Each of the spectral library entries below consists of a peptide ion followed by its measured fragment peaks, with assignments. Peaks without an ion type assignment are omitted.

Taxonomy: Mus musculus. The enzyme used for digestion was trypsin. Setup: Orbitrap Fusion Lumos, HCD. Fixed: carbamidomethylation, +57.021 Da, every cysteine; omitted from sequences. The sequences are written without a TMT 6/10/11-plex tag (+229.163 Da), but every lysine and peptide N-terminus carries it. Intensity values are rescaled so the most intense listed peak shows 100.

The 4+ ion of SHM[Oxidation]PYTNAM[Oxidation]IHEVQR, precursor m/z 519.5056
136.076 7 immonium Y
158.092 3 y1-NH3
175.119 11 y1
216.098 5 internal-TN
227.634 30 b2^2
230.170 7 cleaved tag
233.128 30 internal-PY-CO
261.123 8 internal-PY
265.118 2 internal-YT
267.109 3 internal-HE
269.125 4 internal-TNA-H2O
286.151 4 y2-NH3
287.135 5 internal-TNA
289.207 4 a1
301.152 20 b3^2
303.178 7 y2
317.202 19 b1
334.677 14 y5^2
344.160 3 internal-PYT-H2O
362.171 3 internal-PYT
379.161 2 internal-YTN
391.220 3 y6^2
402.246 19 y3
426.266 21 a2
431.210 3 b5^2
432.738 3 y7-CH4SO^2
434.170 3 internal-TNAM[Oxidation]
436.251 9 b2-H2O
454.261 100 b2
464.737 3 y7^2
468.257 4 y8-CH4SO^2
472.729 4 b6-H2O^2
476.215 2 internal-PYTN
500.256 4 y8^2
503.506 2 precursor-CH4SO^4
503.757 2 precursor-CH4SO^4 13C
513.278 3 y4-H2O
525.278 4 y9-CH4SO^2
529.751 3 b7-H2O^2
531.289 41 y4
537.298 19 b3-CH4SO
538.756 6 b7^2
547.252 4 internal-PYTNA
557.277 4 y9^2
574.274 8 b8^2
575.802 11 y10-CH4SO^2
601.297 17 b3
607.801 6 y10^2
651.321 3 y5-NH3
657.334 7 y11-CH4SO^2
668.347 59 y5
689.333 4 y11^2
694.288 2 internal-PYTNAM[Oxidation]
705.860 5 y12-CH4SO^2
737.859 3 y12^2
781.431 26 y6
864.468 19 y7-CH4SO
928.467 5 y7
935.505 18 y8-CH4SO
999.503 6 y8
1049.547 13 y9-CH4SO
1113.544 4 y9
1150.595 18 y10-CH4SO
1214.595 4 y10
1313.657 6 y11-CH4SO
Est. probability: 0.99

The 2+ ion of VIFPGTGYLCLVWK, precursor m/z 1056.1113
120.081 13 immonium F
136.075 9 immonium Y
230.170 100 cleaved tag
301.243 33 a1
329.239 74 b1
376.276 43 y1
414.328 11 a2
442.323 78 b2
561.395 16 a3
562.355 53 y2
589.300 14 internal-PGTGYL
589.391 52 b3
901.534 14 b7
934.539 22 y5
1047.625 10 y6
1064.600 21 b8
1337.713 15 b10
1522.828 47 y11
1669.907 14 y12
Est. probability: 0.99

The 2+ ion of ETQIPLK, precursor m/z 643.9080
230.114 3 internal-TQ
230.170 22 cleaved tag
331.218 8 a1
359.213 16 b1
376.276 23 y1
432.266 3 a2
442.251 1 b2-H2O
460.261 12 b2
489.361 5 y2
560.325 13 a3
568.403 2 y3-H2O
570.309 5 b3-H2O
586.413 100 y3
588.320 69 b3
634.904 5 precursor-H2O^2
635.396 3 precursor-NH3^2
673.409 18 a4
683.393 1 b4-H2O
699.497 12 y4
701.404 44 b4
798.457 2 b5
810.529 2 y5-NH3
827.556 3 y5
883.545 1 a6
911.541 4 b6
928.603 9 y6
Est. probability: 0.99

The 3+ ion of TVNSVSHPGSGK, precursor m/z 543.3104
155.081 6 internal-PG
197.103 5 internal-SH-CO
225.098 3 internal-SH
230.170 14 cleaved tag
235.119 2 internal-HP
242.113 1 internal-PGS
328.700 5 y5-H2O^2
331.218 6 b1
337.705 15 y5^2
376.276 9 y1
397.230 5 y6-H2O^2
402.292 2 a2
406.235 2 y6^2
430.287 7 b2
433.297 10 y2
468.759 4 b7-H2O^2
477.765 3 b7^2
516.334 1 a3
520.329 17 y3
559.338 2 y4-H2O
577.350 51 y4
603.366 6 a4
613.350 5 b4-H2O
631.361 33 b4
656.393 4 y5-H2O
674.403 100 y5
702.434 11 a5
712.418 4 b5-H2O
730.429 33 b5
789.467 8 a6
799.451 27 b6-H2O
817.461 62 b6
898.492 2 y7
926.526 9 a7
936.509 4 b7-H2O
954.521 6 b7
Est. probability: 0.99